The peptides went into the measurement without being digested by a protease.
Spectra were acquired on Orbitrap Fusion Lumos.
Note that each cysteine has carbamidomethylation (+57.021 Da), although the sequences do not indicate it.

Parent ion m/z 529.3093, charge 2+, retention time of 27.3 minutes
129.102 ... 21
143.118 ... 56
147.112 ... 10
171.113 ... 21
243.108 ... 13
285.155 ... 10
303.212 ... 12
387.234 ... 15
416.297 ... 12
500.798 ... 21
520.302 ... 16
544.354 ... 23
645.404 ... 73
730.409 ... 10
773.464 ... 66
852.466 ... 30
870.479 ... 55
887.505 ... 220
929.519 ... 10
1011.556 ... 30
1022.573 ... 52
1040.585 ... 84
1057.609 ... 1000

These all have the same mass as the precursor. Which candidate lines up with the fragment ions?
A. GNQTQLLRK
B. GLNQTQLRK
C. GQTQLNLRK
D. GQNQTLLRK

GLNQTQLRK (B). Matches (b and y ions) = 4 for A, 11 for B, 4 for C and 4 for D.

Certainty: 99%
Marked peaks: y(1)-H2O 129.102; a(2) 143.118; y(1) 147.112; b(2) 171.113; b(3) 285.155; y(2) 303.212; y(6)(2+) 387.234; y(3) 416.297; y(8)(2+) 500.798; precursor-H2O(2+) 520.302; y(4) 544.354; y(5) 645.404; y(6) 773.464; y(7)-NH3 870.479; y(7) 887.505; precursor 1057.609